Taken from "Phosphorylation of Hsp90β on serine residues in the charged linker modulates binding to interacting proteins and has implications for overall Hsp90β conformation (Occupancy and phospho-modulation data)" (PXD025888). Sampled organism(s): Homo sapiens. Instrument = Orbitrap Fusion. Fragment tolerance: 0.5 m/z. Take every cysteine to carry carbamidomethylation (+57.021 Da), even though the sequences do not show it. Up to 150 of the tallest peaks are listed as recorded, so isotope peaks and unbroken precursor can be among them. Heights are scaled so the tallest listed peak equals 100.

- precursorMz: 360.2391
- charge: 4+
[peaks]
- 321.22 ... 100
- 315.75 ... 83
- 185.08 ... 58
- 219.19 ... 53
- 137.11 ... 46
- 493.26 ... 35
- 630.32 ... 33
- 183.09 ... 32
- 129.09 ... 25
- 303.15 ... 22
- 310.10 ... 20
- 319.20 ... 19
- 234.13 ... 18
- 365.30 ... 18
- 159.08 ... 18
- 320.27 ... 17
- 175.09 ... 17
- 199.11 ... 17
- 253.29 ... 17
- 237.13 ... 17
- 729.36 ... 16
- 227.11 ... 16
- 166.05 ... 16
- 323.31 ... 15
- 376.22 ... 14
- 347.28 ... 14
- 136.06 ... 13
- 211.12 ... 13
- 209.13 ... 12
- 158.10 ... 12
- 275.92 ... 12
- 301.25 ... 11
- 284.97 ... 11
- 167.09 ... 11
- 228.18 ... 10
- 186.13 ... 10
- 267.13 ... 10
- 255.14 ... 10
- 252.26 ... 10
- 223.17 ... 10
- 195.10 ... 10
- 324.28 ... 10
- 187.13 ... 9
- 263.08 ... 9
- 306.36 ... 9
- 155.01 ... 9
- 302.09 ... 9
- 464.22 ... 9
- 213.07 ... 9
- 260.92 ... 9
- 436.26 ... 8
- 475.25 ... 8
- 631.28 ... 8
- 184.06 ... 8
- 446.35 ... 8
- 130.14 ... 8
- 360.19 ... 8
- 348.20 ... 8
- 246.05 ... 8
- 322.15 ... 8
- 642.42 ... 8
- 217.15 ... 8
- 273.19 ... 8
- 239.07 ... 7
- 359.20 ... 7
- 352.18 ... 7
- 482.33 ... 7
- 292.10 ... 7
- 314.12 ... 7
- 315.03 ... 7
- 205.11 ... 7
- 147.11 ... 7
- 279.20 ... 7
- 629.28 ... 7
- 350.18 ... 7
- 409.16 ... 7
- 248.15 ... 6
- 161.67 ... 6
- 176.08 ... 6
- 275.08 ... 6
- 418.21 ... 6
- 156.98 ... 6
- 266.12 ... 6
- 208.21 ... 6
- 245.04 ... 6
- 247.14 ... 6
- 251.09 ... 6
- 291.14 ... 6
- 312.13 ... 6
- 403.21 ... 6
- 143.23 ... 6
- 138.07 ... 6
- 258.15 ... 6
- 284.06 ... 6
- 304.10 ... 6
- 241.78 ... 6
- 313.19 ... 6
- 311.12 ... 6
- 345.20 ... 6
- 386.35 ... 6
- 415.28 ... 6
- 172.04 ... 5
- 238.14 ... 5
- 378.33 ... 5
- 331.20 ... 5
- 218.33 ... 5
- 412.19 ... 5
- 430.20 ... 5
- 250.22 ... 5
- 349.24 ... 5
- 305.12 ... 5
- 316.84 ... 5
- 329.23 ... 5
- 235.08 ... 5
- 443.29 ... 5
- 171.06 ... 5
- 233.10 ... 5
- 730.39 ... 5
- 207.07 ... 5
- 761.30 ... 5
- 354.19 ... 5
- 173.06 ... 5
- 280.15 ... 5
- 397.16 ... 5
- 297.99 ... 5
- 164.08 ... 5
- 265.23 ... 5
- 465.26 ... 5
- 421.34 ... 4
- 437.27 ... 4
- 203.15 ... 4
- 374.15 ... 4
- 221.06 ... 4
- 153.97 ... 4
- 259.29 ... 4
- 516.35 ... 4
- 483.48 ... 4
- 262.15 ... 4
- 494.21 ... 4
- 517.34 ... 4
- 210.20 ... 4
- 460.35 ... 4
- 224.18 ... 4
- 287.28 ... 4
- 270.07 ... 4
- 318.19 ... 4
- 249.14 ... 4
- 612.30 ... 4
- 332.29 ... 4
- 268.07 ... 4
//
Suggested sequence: K(+8.01)K(+8.01)PILLVHGDK(+8.01)R(+10.01)
Match probability: 99%
Theoretical neutral mass: 1436.9281 Da; Error: -0.6 ppm; Matched intensity: 27%; Species: Homo sapiens; Residues whose order the peaks leave open: P3-L6
Peak identities:
b2++: 137.11
y1: 185.08
b2: 273.19
y5++: 315.75
y2: 321.22
y6++: 365.30
y3: 436.26
y4-H2O: 475.25
y4: 493.26
y4 13C: 494.21
y5: 630.32
y5 13C: 631.28
y6: 729.36
y6 13C: 730.39